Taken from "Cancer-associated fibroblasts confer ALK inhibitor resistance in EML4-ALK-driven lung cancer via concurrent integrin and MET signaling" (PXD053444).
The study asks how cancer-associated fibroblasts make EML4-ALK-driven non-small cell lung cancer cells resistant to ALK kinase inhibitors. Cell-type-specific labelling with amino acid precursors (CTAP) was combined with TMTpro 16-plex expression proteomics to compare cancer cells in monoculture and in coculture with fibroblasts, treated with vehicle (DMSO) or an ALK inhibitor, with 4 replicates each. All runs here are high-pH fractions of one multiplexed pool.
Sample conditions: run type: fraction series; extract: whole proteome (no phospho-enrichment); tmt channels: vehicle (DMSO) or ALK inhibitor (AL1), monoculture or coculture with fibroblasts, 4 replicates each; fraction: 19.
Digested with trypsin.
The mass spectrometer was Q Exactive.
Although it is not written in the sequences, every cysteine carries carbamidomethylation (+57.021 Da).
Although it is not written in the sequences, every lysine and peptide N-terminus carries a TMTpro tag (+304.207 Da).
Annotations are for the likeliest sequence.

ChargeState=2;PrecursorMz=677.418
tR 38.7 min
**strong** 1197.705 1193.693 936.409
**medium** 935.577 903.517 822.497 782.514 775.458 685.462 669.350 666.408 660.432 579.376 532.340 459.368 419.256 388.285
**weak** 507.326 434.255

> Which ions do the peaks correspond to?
{"579.376": "y2 +QK", "666.408": "y3 +S", "822.497": "y5 +GV", "935.577": "y6 +L", "419.256": "b1 +N", "532.340": "b2 +L", "775.458": "b5 +GVS", "903.517": "b6 +Q"}

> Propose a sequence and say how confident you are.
{"NLGVSQK": "99%"}

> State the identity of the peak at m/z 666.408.
The signal at m/z 666.408 is annotated y3: the last 3 residues (SQK), charge 1+.

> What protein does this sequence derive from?
Oxysterol-binding protein-related protein 3 (OSBPL3, Q9H4L5), residues 7 to 13.

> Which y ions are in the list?
y2, y3, y5 and y6.

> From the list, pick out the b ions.
b1, b2, b5 and b6.